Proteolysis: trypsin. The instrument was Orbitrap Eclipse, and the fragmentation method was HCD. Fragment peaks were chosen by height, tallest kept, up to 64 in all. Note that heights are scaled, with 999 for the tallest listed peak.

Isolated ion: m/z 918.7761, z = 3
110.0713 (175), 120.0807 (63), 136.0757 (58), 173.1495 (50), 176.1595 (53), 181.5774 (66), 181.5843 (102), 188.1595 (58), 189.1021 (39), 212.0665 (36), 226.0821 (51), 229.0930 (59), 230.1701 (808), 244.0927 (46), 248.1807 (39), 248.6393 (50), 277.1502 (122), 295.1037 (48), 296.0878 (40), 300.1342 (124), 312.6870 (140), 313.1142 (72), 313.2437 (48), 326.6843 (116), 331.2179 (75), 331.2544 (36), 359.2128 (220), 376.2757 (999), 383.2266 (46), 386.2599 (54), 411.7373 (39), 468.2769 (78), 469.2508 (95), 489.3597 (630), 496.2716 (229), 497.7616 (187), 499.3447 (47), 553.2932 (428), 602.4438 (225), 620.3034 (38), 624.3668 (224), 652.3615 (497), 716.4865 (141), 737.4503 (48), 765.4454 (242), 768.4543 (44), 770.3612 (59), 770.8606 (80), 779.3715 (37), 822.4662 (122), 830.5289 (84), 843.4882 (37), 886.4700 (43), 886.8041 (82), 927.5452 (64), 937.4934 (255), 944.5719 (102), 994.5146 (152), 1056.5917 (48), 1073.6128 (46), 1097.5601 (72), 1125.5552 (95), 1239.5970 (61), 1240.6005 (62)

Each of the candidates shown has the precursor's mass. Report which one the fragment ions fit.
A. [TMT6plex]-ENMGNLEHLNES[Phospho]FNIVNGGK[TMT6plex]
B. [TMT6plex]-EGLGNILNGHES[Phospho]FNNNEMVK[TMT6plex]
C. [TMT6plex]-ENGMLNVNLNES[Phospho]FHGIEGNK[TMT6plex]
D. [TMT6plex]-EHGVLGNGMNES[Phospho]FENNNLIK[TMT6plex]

Best fit: D
Matched fragment ions of the b and y series: 2 for A, 2 for B, 3 for C and 18 for D.

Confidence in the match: 90%
Annotated peaks: imm(H) 110.0713, imm(F) 120.0807, NE-H2O internal 226.0821, NN internal 229.0930, cleaved tag 230.1701, NE internal 244.0927, b2++ 248.6393, b3++ 277.1502, b4++ 326.6843, a1 331.2179, b1 359.2128, y1 376.2757, b5++ 383.2266, b6++ 411.7373, a2 468.2769, y2 489.3597, b2 496.2716, b3 553.2932, y3 602.4438, a4 624.3668, b4 652.3615, y4 716.4865, a5 737.4503, b5 765.4454, b6 822.4662, y5 830.5289, y6-NH3 927.5452, y6 944.5719, y7-NH3 1056.5917, y7 1073.6128